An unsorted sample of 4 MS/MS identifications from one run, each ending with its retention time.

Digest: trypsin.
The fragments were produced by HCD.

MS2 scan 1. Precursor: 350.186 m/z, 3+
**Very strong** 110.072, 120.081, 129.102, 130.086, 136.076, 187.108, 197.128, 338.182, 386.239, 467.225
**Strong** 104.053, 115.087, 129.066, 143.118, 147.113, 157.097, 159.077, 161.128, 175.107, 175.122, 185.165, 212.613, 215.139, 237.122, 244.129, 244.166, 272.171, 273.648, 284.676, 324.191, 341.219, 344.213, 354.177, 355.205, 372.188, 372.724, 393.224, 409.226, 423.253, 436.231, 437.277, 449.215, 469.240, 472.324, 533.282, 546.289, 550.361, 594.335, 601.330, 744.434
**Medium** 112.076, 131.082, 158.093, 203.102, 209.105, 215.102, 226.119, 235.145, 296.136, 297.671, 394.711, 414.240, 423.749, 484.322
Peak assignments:
| m/z | ion |
|---|---|
| 136.076 | imm(Y) |
| 158.093 | y1-NH3 |
| 226.119 | b2-H2O |
| 244.129 | b2 |
| 338.182 | y2 |
| 354.177 | b3-H2O |
| 372.188 | b3 |
| 449.215 | y3-H2O |
| 467.225 | y3 |
| 469.240 | b4 |
Proposed peptide: DKQPLEYR - 99%
RT (min): 37.4

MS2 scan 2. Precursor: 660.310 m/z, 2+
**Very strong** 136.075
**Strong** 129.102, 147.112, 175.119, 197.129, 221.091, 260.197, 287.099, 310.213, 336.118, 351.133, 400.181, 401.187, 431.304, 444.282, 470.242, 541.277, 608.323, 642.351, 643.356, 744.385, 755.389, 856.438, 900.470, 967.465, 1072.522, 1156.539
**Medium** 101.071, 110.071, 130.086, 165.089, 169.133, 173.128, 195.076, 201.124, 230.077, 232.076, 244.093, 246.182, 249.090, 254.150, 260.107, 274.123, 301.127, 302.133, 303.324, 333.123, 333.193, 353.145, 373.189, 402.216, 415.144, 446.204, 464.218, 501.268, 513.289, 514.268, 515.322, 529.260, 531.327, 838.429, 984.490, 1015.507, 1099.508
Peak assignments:
| m/z | ion |
|---|---|
| 101.071 | imm(Q) |
| 129.102 | y1-H2O |
| 130.086 | y1-NH3 |
| 136.075 | imm(Y) |
| 147.112 | y1 |
| 221.091 | b2 |
| 246.182 | y2 |
| 336.118 | b3 |
| 608.323 | y6 |
| 755.389 | y7 |
| 838.429 | y8-H2O |
| 856.438 | y8 |
| 967.465 | y9-NH3 |
| 984.490 | y9 |
| 1099.508 | y10 |
| 1156.539 | y11 |
Proposed peptide: YGDQTFSSSTVK - 99%
RT (min): 52.2

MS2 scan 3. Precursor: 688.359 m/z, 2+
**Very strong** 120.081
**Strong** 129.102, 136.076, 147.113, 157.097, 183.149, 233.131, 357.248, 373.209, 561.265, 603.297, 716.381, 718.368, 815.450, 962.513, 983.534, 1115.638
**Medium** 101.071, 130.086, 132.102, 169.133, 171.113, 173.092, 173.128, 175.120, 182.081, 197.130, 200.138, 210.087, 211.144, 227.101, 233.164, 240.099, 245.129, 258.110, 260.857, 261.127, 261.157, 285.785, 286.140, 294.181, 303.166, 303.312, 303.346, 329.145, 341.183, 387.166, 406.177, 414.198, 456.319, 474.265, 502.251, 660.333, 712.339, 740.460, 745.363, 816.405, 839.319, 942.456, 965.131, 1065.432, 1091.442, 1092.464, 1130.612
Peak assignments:
| m/z | ion |
|---|---|
| 101.071 | imm(Q) |
| 120.081 | imm(F) |
| 129.102 | a1 |
| 130.086 | y1-NH3 |
| 147.113 | y1 |
| 157.097 | b1 |
| 227.101 | internal EP |
| 240.099 | internal EQ-H2O |
| 258.110 | internal EQ |
| 286.140 | b2 |
| 373.209 | y3 |
| 414.198 | b3 |
| 502.251 | y4 |
| 561.265 | b4 |
| 603.297 | y5 |
| 660.333 | b5 |
| 716.381 | y6 |
| 815.450 | y7 |
| 962.513 | y8 |
Proposed peptide: (carb)-IEQFVITEPEK - 90%
RT (min): 120.4

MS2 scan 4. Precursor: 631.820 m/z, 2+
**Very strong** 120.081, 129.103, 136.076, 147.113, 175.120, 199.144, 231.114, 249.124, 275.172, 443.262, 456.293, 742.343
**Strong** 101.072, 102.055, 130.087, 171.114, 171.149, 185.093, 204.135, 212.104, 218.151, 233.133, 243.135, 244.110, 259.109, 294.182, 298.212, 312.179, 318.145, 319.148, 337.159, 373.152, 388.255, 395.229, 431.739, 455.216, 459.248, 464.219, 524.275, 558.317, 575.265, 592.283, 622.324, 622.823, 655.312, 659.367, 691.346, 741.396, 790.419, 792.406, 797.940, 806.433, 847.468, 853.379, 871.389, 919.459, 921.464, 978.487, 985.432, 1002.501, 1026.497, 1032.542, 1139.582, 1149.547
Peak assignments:
| m/z | ion |
|---|---|
| 120.081 | imm(F) |
| 171.114 | b2 |
| 175.120 | y1 |
| 312.179 | y2 |
| 459.248 | y3 |
| 558.317 | y4 |
| 659.367 | y5 |
| 806.433 | y6 |
| 921.464 | y7 |
| 978.487 | y8 |
| 1149.547 | y10 |
Proposed peptide: LGNGDFTVFHR - 99%
RT (min): 71.2